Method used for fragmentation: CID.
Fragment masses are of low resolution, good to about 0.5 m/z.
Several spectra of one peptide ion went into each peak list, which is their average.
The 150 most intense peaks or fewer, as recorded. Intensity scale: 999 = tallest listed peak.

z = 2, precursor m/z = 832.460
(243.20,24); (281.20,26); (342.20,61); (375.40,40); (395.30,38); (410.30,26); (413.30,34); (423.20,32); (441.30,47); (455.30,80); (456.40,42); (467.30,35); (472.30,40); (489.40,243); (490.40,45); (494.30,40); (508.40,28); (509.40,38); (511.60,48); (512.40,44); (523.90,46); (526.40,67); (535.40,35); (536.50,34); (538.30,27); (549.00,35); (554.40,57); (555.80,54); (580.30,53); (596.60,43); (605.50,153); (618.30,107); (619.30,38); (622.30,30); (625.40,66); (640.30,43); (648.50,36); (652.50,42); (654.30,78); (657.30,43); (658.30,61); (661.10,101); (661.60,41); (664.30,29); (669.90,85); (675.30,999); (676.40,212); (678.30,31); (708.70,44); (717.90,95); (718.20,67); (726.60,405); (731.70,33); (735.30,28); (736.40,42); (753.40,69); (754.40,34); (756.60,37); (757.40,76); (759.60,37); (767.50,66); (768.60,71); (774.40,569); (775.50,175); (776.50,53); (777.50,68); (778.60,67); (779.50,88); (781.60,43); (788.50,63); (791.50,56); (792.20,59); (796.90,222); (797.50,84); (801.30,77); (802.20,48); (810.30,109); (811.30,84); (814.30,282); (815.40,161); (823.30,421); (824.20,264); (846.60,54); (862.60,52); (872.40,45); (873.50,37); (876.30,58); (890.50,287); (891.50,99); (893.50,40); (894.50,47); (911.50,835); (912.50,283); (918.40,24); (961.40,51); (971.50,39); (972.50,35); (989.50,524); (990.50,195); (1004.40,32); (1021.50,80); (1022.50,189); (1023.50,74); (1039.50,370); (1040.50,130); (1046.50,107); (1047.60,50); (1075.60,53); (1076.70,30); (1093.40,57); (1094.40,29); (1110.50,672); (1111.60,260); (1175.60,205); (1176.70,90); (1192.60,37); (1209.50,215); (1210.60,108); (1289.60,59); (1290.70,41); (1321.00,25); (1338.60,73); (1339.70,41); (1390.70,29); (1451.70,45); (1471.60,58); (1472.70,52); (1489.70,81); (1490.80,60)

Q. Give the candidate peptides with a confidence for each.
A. LVLEVAQHVGENTVR 0.99

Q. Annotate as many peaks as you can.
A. 455.30 b4, 489.40 y4, 490.40 y4 isotope, 526.40 a5, 554.40 b5, 605.50 y11^2+, 618.30 y5, 619.30 y5 isotope, 625.40 b6, 657.30 y6-H2O, 658.30 y6-NH3, 669.90 y12^2+, 675.30 y6, 676.40 y6 isotope, 726.60 y13^2+, 736.40 b7-NH3, 753.40 b7, 754.40 b7 isotope, 757.40 y7-NH3, 774.40 y7, 775.50 y7 isotope, 823.30 prec-H2O^2+, 872.40 b8-H2O, 890.50 b8, 891.50 b8 isotope, 893.50 y8-H2O, 911.50 y8, 912.50 y8 isotope, 971.50 b9-H2O, 989.50 b9, 990.50 b9 isotope, 1021.50 y9-H2O, 1022.50 y9-NH3, 1023.50 y9-NH3 isotope, 1039.50 y9, 1040.50 y9 isotope, 1046.50 b10, 1047.60 b10 isotope, 1110.50 y10, 1111.60 y10 isotope, 1175.60 b11, 1176.70 b11 isotope, 1192.60 y11-NH3, 1209.50 y11, 1210.60 y11 isotope, 1289.60 b12, 1290.70 b12 isotope, 1338.60 y12, 1339.70 y12 isotope, 1390.70 b13, 1451.70 y13, 1489.70 b14, 1490.80 b14 isotope

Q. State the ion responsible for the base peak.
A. The peak at m/z 675.30 belongs to y6, i.e. the last 6 residues (GENTVR), charge 1+.

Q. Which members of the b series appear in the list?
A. b4, b5, b6, b7, b8, b9, b10, b11, b12, b13 and b14.